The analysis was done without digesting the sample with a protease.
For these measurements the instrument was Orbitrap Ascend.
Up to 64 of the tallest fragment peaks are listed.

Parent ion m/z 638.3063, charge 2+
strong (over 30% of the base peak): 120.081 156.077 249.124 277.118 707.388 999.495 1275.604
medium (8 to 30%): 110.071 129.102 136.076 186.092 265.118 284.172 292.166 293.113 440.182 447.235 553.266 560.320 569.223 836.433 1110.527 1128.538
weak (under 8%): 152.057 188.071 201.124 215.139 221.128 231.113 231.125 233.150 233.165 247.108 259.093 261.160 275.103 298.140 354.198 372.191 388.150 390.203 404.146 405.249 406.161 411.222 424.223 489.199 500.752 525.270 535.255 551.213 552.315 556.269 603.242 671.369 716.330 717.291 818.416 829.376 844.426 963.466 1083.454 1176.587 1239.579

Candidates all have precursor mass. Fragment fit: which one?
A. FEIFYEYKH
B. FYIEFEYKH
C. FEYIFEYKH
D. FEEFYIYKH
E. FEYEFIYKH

Answer: E

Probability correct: 0.99
Peak identities: y1 (156.077), y2 (284.172), y3 (447.235), y4 (560.320), y5 (707.388), y5++ (354.198), y6 (836.433), y7 (999.495), y8 (1128.538), b2 (277.118), b3 (440.182), b4 (569.223), b6 (829.376), y6-H2O (818.416), y8-H2O (1110.527), b4-H2O (551.213), a2 (249.124), prec (1275.604), int. FI-CO (233.165), int. FI (261.160), int. EY-CO (265.118), int. EY-H2O (275.103), int. YK (292.166), int. EY (293.113), int. EFI-H2O (372.191), int. EFI (390.203), int. IYK (405.249), int. FIY (424.223), int. FIYK (552.315), int. YEFI (553.266), immonium H (110.071), immonium F (120.081), immonium Y (136.076)